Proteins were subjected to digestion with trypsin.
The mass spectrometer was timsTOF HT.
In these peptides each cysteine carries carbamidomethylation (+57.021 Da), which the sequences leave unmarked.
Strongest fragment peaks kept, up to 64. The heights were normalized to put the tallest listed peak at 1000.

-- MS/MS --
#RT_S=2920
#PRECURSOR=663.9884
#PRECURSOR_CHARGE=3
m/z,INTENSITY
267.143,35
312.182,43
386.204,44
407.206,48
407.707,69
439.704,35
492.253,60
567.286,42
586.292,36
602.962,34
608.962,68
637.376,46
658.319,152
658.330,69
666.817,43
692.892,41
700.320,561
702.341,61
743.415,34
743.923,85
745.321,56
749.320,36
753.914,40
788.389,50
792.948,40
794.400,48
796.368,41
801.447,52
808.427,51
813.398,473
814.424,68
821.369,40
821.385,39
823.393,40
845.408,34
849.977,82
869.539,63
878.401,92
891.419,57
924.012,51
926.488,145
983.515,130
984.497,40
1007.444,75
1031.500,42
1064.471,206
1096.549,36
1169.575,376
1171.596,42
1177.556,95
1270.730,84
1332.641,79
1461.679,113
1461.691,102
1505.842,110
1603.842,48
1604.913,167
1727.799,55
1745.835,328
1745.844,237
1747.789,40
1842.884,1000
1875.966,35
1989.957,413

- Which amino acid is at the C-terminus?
  R, arginine.

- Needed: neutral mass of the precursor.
  The neutral mass is 1988.943 Da, from (m/z − 1.00728) × 3.

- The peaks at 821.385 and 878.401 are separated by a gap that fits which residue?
  The residue mass of glycine (G) is 57.021, which matches the gap of 57.016.

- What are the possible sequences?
    FPGGGLEYGEGLLDCLHR [0.99]

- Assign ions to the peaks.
  y2	312.182
y6^2	407.206
y8^2	492.253
y4-H2O	567.286
b7	658.319
y11^2	666.817
y5	700.320
y6-NH3	796.368
y6	813.398
b8	821.385
b9	878.401
y7	926.488
y8	983.515
b10	1007.444
b11	1064.471
y10	1169.575
b12	1177.556
y11	1332.641
y12	1461.679
y16-H2O	1727.799
y16	1745.835
y17	1842.884
prec	1989.957

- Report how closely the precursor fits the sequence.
  The calculated m/z comes out at 663.9878, for an error of +1.0 ppm.